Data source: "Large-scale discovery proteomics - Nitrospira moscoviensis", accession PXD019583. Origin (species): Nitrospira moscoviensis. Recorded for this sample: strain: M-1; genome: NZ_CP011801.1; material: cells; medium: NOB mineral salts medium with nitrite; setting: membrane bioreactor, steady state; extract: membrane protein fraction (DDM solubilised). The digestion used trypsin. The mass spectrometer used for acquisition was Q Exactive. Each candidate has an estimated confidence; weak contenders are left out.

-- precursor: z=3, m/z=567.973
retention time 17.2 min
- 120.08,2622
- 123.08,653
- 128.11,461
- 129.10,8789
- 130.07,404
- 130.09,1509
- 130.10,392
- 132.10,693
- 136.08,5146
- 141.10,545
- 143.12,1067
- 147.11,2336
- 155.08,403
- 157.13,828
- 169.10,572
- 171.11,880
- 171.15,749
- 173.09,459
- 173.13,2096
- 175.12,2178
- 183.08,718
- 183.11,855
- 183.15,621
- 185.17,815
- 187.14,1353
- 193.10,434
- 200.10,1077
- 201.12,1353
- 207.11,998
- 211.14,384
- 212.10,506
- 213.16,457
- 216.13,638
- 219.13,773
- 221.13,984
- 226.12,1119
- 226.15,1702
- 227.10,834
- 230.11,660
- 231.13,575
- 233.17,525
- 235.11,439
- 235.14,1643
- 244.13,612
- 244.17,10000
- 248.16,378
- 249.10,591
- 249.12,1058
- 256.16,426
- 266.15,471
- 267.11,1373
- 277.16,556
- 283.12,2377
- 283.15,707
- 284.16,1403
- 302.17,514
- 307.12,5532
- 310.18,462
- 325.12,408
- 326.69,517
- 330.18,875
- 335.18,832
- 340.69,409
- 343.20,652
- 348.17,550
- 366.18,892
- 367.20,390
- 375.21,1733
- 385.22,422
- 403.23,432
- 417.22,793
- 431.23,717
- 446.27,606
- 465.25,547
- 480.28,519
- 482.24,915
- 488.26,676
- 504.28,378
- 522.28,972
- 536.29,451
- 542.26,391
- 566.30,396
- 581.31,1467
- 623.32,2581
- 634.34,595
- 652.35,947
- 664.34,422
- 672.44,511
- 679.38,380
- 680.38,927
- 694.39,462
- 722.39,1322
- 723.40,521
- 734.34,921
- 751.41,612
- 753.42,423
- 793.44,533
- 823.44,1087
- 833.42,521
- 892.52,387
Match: SKHEVVAQTVTFMPK
Confidence: secure
Modified residues: none
Calculated mass: 1700.8920 Da
Matched intensity: 41%
Backbone bonds with an ion: 12 of 14
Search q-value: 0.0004
Precursor neutral mass: 1700.897 Da
Assignments: y2 (244.17), y1-H2O (129.10), Imm-F (120.08), y5 (623.32), y1 (147.11), y3 (375.21), y2-H2O (226.15), y1-NH3 (130.09), b5 (581.31), internal TVT-H2O (284.16), y6 (722.39), y7 (823.44), y4 (522.28), b6 (680.38), b4 (482.24), internal HEV (366.18), b3-H2O (335.18), b8-H2O^2+ (431.23), b2 (216.13), b7 (751.41), internal HEV-H2O (348.17), internal TVT (302.17), b6^2+ (340.69), b7-H2O^2+ (367.20)